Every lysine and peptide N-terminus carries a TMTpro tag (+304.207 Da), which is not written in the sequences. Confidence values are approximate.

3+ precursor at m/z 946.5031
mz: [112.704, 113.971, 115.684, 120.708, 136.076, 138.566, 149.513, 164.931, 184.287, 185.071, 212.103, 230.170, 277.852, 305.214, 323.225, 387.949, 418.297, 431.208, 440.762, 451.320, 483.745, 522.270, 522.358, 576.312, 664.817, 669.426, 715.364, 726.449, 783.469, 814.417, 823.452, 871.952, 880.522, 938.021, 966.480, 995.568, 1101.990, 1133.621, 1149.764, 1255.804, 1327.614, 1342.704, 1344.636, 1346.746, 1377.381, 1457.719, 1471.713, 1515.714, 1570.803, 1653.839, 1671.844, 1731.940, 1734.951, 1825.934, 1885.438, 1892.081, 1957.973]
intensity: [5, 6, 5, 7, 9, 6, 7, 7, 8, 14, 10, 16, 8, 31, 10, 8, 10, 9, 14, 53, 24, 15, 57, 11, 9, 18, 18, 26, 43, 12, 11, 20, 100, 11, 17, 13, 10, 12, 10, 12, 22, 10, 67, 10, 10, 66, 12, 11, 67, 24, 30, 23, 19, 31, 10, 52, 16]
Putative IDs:
1) DSSRTDSGAYILTATNPGGFAK (99%)
PTMs: only the fixed ones
Molecular formula: C111[13C]14H199N29[15N]4O41
Calculated mass: 2836.4852 Da
Share of listed intensity explained: 64%
Cleavages seen: 12 of 21
Protein's organism: Mus musculus
Peak identities: 451.320 is y1+ | 522.358 is y2+ | 669.426 is y3+ | 726.449 is y4+ | 783.469 is y5+ | 880.522 is y6+ | 440.762 is y6++ | 966.480 is b6+ | 483.745 is b6++ | 1344.636 is b10+ | 1457.719 is b11+ | 1570.803 is b12+ | 1671.844 is b13+ | 871.952 is b14++ | 1957.973 is b16+ | 1327.614 is b10-NH3+ | 1653.839 is b13-H2O+ | 1825.934 is b15-H2O+ | 212.103 is internal NP | 136.076 is immonium Y | 305.214 is whole tag

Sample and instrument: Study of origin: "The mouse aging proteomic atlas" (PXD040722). The biological source of the sample is Mus musculus. Recorded for this sample: strain: C57BL/6J; genotype: wild type; mixed in run: ages 6, 15, 24 and 30 months. Digestion protease: trypsin. Instrument = Orbitrap Fusion Lumos.